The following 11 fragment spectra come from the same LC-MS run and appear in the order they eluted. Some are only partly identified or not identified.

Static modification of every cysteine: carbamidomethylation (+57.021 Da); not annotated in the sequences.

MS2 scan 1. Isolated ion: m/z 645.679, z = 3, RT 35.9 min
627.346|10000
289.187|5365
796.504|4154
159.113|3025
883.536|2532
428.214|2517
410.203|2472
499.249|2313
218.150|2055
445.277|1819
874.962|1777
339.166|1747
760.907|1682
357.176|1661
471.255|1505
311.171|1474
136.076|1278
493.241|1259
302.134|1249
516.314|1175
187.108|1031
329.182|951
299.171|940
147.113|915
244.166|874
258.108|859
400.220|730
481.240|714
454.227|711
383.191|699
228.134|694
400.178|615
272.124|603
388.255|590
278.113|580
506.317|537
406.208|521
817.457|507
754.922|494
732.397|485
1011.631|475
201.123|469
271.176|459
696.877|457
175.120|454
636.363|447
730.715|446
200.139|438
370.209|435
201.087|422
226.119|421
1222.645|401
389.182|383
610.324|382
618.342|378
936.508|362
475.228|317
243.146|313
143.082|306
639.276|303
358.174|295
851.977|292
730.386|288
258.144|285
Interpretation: SVDLGAGLSYTDKQQKPK
Posterior probability: 0.90
Backbone bonds with an ion: 8 of 17
Peak identities: 136.076: Y immonium; 147.113: y1; 159.113: a2; 187.108: b2; 244.166: y2; 302.134: b3; 454.227: b5-H2O; 696.877: y12++; 732.397: y13++; 760.907: y14++; 817.457: y15++; 874.962: y16++; 1222.645: y10

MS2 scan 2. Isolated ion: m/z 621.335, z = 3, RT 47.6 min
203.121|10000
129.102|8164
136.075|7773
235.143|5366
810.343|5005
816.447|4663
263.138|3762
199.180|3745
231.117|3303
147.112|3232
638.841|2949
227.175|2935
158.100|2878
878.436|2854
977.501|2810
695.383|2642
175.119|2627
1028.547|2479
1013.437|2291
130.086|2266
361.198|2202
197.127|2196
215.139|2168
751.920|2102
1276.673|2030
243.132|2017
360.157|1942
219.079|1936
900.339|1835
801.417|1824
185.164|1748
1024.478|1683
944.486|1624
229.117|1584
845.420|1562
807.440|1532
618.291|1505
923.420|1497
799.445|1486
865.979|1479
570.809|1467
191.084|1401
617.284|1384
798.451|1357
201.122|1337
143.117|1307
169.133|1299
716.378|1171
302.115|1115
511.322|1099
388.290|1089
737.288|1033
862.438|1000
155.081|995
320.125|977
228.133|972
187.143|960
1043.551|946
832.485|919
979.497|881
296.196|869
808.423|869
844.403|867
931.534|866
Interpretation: unassigned

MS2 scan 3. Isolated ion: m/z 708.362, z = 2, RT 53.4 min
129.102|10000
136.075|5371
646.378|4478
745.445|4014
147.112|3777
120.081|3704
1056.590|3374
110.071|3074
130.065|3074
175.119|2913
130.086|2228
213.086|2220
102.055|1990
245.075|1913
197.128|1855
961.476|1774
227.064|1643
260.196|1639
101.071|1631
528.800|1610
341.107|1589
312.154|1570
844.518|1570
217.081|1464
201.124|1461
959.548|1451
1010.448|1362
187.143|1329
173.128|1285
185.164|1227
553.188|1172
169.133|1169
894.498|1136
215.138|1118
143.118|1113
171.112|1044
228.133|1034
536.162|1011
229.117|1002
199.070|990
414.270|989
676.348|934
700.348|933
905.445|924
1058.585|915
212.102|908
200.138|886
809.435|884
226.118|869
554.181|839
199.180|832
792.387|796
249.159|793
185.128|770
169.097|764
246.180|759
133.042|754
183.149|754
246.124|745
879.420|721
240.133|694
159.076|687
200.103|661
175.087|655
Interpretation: EDNPDVVGTVELK with an M+1 precursor
Posterior probability: 0.99
Backbone bonds with an ion: 8 of 12
Peak identities: 102.055: a1; 129.102: y1-H2O; 130.086: y1-NH3; 147.112: y1; 217.081: a2; 227.064: b2-H2O; 245.075: b2; 260.196: y2; 312.154: int(PDV); 341.107: b3-H2O; 528.800: y10++; 553.188: b5-H2O; 554.181: b5-NH3; 646.378: y6; 745.445: y7; 844.518: y8; 959.548: y9; 1056.590: y10

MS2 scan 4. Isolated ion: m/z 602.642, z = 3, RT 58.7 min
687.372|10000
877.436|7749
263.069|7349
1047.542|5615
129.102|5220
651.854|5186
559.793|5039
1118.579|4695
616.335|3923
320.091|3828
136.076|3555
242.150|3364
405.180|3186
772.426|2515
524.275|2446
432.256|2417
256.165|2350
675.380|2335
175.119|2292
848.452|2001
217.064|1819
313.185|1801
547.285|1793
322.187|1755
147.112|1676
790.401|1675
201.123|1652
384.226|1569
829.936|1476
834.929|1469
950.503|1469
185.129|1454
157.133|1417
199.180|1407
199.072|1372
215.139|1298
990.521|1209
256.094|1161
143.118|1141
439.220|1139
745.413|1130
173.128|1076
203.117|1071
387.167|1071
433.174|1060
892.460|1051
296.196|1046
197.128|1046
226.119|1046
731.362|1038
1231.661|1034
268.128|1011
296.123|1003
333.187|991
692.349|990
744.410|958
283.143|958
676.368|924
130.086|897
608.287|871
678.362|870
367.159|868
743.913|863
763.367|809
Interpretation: M[+15.9949]DGIAALAGISDKDVASR
Posterior probability: 0.99
Backbone bonds with an ion: 16 of 17
Peak identities: 157.133: int(IA-CO); 173.128: int(IS-CO); 175.119: y1; 185.129: int(IA); 199.072: b2-CH4SO; 201.123: int(IS); 242.150: int(GIA); 256.094: b3-CH4SO; 256.165: int(IAA); 263.069: b2; 313.185: int(GIAA); 320.091: b3; 333.187: y3; 405.180: a4; 432.256: y4; 433.174: b4; 439.220: y8++; 524.275: y10++; 547.285: y5; 559.793: y11++; 616.335: y12++; 651.854: y13++; 675.380: y6; 678.362: y14-H2O++; 687.372: y14++; 743.913: y15++; 744.410: y15++ M+1; 772.426: y16++; 790.401: y7; 829.936: y17++; 877.436: y8; 990.521: y9; 1047.542: y10; 1118.579: y11; 1231.661: y12

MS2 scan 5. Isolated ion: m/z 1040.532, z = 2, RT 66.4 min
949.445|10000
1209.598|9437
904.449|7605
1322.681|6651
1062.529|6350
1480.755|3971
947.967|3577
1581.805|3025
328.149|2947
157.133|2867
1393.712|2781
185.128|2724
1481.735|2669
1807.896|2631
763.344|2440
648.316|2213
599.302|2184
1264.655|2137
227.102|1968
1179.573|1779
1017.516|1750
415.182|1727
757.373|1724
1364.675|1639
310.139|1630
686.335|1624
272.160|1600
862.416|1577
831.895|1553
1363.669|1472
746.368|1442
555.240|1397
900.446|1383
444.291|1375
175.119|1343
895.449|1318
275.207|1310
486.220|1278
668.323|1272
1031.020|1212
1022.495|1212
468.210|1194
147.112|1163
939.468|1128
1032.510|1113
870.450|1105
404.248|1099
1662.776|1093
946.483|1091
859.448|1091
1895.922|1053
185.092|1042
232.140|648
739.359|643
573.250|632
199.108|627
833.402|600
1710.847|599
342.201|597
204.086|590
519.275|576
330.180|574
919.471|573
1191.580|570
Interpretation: AISPETSALFISVDEDEKK with an M+1 precursor
Posterior probability: 0.99
Backbone bonds with an ion: 17 of 18
Peak identities: 147.112: y1; 157.133: a2; 185.092: int(SP); 185.128: b2; 199.108: int(PE-CO); 227.102: int(PE); 272.160: b3; 275.207: y2; 310.139: int(PET-H2O); 328.149: int(PET); 404.248: y3; 415.182: int(SPET); 486.220: int(PETSA); 519.275: y4; 599.302: b6; 648.316: y5; 668.323: b7-H2O; 686.335: b7; 739.359: b8-H2O; 757.373: b8; 763.344: y6; 862.416: y7; 870.450: b9; 895.449: y16-H2O++; 904.449: y16++; 947.967: y17++; 949.445: y8; 1017.516: b10; 1031.020: prec-H2O++; 1062.529: y9; 1191.580: y10-H2O; 1209.598: y10; 1322.681: y11; 1393.712: y12; 1480.755: y13; 1581.805: y14; 1710.847: y15; 1807.896: y16

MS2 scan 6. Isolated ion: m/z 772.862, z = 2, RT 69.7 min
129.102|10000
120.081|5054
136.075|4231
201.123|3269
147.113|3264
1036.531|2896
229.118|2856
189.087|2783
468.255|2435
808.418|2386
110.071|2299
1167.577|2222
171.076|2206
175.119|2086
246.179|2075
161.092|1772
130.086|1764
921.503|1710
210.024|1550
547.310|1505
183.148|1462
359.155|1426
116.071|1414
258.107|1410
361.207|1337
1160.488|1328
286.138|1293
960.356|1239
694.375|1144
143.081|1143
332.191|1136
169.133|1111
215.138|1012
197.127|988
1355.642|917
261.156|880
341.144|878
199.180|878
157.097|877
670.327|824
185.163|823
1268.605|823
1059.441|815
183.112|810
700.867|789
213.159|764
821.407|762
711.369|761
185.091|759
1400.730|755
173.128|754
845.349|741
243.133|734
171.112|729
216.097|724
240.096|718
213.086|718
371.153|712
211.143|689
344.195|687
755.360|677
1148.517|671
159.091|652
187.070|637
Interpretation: STSTMDLNFSVDVK with an M+1 precursor
Posterior probability: 0.90
Backbone bonds with an ion: 11 of 13
Peak identities: 120.081: F immonium; 129.102: y1-H2O; 130.086: y1-NH3; 147.113: y1; 161.092: a2; 171.076: b2-H2O; 189.087: b2; 246.179: y2; 258.107: b3-H2O; 359.155: b4-H2O; 361.207: y3; 547.310: y5; 694.375: y6; 808.418: y7; 921.503: y8; 1036.531: y9; 1167.577: y10; 1268.605: y11; 1355.642: y12

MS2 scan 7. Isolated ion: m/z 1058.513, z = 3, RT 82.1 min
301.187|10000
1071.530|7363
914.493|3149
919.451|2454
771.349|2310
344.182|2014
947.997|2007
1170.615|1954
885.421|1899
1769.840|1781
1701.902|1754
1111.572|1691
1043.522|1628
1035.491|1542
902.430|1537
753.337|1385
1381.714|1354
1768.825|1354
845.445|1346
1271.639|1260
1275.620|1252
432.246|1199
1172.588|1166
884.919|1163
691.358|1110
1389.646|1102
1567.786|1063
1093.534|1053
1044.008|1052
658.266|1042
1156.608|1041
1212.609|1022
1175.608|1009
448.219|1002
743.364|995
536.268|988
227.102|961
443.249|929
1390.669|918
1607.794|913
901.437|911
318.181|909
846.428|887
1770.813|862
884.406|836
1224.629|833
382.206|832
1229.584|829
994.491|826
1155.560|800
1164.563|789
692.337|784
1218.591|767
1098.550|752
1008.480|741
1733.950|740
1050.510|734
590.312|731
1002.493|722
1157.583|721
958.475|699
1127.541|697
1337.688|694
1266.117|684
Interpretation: TLEVFSNQPGVQFYTAN[+0.9840]GFPESGTEGIPGK with an M+1 precursor
Posterior probability: 0.75
Also possible: TLEVFSNQPGVQ[+0.9840]FYTANGFPESGTEGIPGK with an M+1 precursor, 0.05; TLEVFSNQPGVQFYTANGFPESGTEGIPGK with an M+2 precursor, 0.05
Either deamidation, or the instrument picked a heavier isotope.
Peak identities, assuming the first: 301.187: y3; 344.182: b3; 382.206: int(QPGV); 443.249: b4; 448.219: int(VFSN); 536.268: y11++; 590.312: b5; 692.337: int(PGVQFY); 845.445: y9; 901.437: b8-H2O; 902.430: b8-NH3; 919.451: b8; 1050.510: y20++; 1071.530: y11; 1127.541: y22++; 1155.560: b11-NH3; 1172.588: b11; 1218.591: y12; 1275.620: y13; 1390.669: y14

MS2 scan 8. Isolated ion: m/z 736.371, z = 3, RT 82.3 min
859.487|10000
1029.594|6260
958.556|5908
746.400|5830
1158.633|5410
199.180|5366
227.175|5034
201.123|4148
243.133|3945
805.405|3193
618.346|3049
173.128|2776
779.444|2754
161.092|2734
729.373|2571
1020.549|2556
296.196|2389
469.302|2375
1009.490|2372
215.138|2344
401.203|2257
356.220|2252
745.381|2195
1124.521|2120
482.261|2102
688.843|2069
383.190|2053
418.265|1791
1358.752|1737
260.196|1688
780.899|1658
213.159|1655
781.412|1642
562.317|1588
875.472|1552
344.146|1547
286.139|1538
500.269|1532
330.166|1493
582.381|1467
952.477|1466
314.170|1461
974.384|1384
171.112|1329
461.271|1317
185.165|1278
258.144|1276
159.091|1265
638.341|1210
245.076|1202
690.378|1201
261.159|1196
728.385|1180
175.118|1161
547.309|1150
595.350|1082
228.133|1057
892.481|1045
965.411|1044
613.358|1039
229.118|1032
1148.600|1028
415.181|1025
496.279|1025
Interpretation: DGITDLPHITAQNLAVEDAAAA with an M+1 precursor
Posterior probability: 0.60
Peak identities: 161.092: y2; 258.144: a3; 286.139: b3; 688.843: b13++; 745.381: b14++; 780.899: b15++; 952.477: b18++

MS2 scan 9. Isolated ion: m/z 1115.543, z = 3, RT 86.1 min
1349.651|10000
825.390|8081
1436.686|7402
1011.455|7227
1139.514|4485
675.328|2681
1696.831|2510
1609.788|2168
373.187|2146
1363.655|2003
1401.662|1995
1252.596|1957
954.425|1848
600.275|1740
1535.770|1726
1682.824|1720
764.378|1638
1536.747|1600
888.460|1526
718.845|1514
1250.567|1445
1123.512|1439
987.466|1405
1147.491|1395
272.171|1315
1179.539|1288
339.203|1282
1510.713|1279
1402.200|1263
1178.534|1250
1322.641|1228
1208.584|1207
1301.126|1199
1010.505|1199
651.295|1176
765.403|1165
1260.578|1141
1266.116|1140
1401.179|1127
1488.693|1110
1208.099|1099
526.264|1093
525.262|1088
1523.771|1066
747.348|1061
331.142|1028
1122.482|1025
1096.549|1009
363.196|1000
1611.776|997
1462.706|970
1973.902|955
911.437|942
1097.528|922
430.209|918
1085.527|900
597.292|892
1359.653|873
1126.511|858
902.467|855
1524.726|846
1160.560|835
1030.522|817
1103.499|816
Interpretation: VICGISLADGLSAICSGSFLYEQHSYNLLR with an M+1 precursor
Posterior probability: 0.85
Backbone bonds with an ion: 9 of 29
Peak identities: 373.187: b3; 430.209: b4; 902.467: y7; 987.466: y16++; 1030.522: y8; 1208.099: y21++; 1301.126: y23++; 1322.641: y10; 1401.179: y25++; 1973.902: y16

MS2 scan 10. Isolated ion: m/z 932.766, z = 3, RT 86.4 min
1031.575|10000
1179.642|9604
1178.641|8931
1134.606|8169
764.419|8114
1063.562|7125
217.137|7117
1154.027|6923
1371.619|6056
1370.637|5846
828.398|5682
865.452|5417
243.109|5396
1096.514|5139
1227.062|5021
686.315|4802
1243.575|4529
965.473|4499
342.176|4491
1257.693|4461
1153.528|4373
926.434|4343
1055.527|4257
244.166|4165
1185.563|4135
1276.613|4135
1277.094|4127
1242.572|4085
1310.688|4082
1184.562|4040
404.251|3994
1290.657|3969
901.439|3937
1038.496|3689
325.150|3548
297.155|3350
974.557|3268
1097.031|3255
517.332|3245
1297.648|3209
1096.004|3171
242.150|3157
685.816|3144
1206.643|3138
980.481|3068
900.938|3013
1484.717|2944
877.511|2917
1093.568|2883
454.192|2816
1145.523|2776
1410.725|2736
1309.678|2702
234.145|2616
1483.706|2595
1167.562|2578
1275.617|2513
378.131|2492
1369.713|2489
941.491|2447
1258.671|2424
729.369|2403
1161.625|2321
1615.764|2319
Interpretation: QNVFDDFQCAAEYLIDNRYTSPK with an M+2 precursor
Posterior probability: 0.98
Backbone bonds with an ion: 12 of 22
Peak identities: 243.109: b2; 244.166: y2; 325.150: b3-NH3; 342.176: b3; 378.131: int(FDD); 865.452: y7; 900.938: y15++; 901.439: y15++ M+1; 926.434: prec-NH3+++; 980.481: y8; 1038.496: y17++; 1093.568: y9; 1096.004: y18++; 1096.514: y18++ M+1; 1153.528: y19++; 1154.027: y19++ M+1; 1206.643: y10; 1227.062: y20++; 1276.613: y21++; 1369.713: y11

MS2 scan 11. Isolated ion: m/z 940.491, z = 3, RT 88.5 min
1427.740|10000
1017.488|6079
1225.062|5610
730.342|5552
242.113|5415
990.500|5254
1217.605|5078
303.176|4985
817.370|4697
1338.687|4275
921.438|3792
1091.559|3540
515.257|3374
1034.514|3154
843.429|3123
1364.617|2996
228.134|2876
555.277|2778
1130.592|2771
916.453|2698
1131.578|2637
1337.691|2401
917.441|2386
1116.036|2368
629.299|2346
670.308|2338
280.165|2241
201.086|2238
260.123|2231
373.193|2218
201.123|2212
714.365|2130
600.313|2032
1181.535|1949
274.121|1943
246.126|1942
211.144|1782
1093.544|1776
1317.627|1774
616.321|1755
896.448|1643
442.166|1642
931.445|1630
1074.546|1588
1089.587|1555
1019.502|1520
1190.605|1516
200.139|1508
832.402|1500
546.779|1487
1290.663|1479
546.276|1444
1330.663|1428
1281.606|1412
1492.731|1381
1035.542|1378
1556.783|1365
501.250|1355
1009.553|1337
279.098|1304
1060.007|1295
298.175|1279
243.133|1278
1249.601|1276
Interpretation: CLVQVSYAIGVAEPLSITVFDYGTSK with an M+2 precursor
Posterior probability: 0.99
Backbone bonds with an ion: 18 of 25
Peak identities: 228.134: int(GVA); 246.126: a2; 274.121: b2; 280.165: int(PLS-H2O); 298.175: int(PLS); 373.193: b3; 501.250: b4; 555.277: y5; 600.313: b5; 670.308: y6; 714.365: y13++; 817.370: y7; 832.402: b7-H2O; 916.453: y8; 921.438: b8; 1017.488: y9; 1034.514: b9; 1074.546: b10-NH3; 1091.559: b10; 1130.592: y10; 1190.605: b11; 1217.605: y11; 1330.663: y12; 1427.740: y13; 1556.783: y14

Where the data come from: Source species: Nasonia vitripennis. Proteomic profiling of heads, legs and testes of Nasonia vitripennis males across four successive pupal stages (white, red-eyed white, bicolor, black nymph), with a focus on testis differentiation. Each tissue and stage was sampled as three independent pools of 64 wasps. Proteins were cut into peptides with trypsin. Instrument: Q Exactive HF.